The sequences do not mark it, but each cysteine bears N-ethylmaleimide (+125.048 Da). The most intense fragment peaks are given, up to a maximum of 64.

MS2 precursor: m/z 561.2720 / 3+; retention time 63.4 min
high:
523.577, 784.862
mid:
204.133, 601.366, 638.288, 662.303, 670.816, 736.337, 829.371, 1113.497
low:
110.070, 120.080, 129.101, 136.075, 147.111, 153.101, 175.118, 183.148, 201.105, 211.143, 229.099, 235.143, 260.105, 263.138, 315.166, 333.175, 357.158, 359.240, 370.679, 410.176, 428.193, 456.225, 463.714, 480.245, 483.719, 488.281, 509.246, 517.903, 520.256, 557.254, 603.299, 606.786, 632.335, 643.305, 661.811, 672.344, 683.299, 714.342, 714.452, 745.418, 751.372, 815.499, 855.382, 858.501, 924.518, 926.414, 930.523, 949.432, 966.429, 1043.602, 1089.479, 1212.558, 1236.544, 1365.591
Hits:
1) IPMQVFHDAYFEGK, 0.99
Formula: C79H112N18O21S | Calculated mass: 1680.7970 Da
What each peak is: 523.577 is y13^3, 784.862 is y13^2, 736.337 is y12^2, 670.816 is y11^2, 204.133 is y2, 829.371 is y7, 1113.497 is y9, 662.303 is y11-NH3^2, 357.158 is internal-PMQ, 966.429 is y8, 661.811 is y11-H2O^2, 201.105 is internal-PM-CO, 136.075 is imm(Y), 120.080 is imm(F), 606.786 is y10^2, 714.342 is y6, 643.305 is y5, 1212.558 is y10, 110.070 is imm(H), 129.101 is y1-H2O, 456.225 is internal-PMQV, 229.099 is internal-PM, 480.245 is y4, 183.148 is a2, 260.105 is internal-MQ, 211.143 is b2, 147.111 is y1, 603.299 is internal-PMQVF, 557.254 is y9^2, 483.719 is y8^2, 333.175 is y3, 315.166 is y3-H2O, 520.256 is b9^2
Likely co-fragmented peptide: HTGNVELDTIIEIAR [z=3] - 175.118 is y1, 359.240 is y3, 410.176 is b4, 488.281 is y4, 509.246 is b5, 601.366 is y5, 638.288 is b6, 714.452 is y6, 751.372 is b7, 815.499 is y7, 930.523 is y8, 1043.602 is y9

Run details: The study covers Yarrowia lipolytica and Rhodotorula toruloides. Conditions of this sample: strain: IFO0880; material: cells; method: label-free data-dependent acquisition, Orbitrap Fusion Lumos. Enzymatic digestion was performed using trypsin. Which fragmentation method? HCD.